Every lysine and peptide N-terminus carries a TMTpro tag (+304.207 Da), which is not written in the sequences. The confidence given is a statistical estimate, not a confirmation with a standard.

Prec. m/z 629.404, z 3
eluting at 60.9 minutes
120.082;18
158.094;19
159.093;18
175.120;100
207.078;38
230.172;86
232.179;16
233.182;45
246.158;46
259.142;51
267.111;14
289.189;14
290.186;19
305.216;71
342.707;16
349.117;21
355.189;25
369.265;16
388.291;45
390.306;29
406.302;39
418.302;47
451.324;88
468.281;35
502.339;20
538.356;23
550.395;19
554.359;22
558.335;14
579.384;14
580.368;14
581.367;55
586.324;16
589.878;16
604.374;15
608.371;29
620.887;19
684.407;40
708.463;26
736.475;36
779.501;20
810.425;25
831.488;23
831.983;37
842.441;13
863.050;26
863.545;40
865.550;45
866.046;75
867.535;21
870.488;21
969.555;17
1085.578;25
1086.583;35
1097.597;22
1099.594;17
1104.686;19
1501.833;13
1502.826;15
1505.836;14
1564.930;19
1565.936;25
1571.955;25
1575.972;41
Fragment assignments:
451.324 → y1
538.356 → y2
708.463 → y4
779.501 → y5
418.302 → b1
554.359 → b4 2+
589.878 → b5 2+
581.367 → b5-NH3 2+
390.306 → a1
305.216 → cleaved tag
Candidate sequences:
#1 IKQEAGLSK, 90%
Modifications: only the fixed ones
Molecular formula: C66[13C]21H151N15[15N]6O23
Calculated mass: 1885.1818 Da
Explained intensity: 21%
Backbone bonds with an ion: 5 of 8
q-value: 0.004
Protein match: BRD4-interacting chromatin-remodeling complex-associated protein (Bicra, F8VPZ9)
Measured neutral mass: 1885.190 Da
Residues whose order the peaks leave open: K2-E4, G6-L7

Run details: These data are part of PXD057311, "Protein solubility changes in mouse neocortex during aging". Sample from Mus musculus. The proteins had been digested by trypsin. The measurements used Orbitrap Exploris 480 as the mass spectrometer and HCD for fragmentation.